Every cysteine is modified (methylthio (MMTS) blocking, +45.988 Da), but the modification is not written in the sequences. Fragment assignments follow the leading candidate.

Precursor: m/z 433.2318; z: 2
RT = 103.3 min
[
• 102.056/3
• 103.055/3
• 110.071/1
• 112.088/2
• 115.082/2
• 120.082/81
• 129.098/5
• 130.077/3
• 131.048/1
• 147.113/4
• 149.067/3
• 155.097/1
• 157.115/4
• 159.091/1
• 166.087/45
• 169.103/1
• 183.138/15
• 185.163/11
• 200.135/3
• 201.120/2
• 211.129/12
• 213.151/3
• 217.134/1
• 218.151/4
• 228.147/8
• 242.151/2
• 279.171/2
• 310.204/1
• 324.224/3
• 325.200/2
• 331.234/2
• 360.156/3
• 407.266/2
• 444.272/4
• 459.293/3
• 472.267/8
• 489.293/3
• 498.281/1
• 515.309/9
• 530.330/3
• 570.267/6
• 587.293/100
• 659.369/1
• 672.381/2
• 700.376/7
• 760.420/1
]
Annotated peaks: 587.293 b5, 120.082 imm F, 166.087 y1, 472.267 b4, 228.147 b2, 700.376 b6, 570.267 b5-NH3, 444.272 a4, 360.156 int(MLD), 112.088 imm R-NH3, 279.171 y2, 672.381 a6
Call: RAMLDLF, likely, 70%
Measured neutral mass: 864.449 Da

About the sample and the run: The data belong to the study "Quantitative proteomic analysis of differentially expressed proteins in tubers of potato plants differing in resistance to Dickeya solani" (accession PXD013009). Sample origin: Solanum tuberosum. Sample conditions: material: tuber tissue. For digestion, trypsin was used. Acquisition was done on Q Exactive.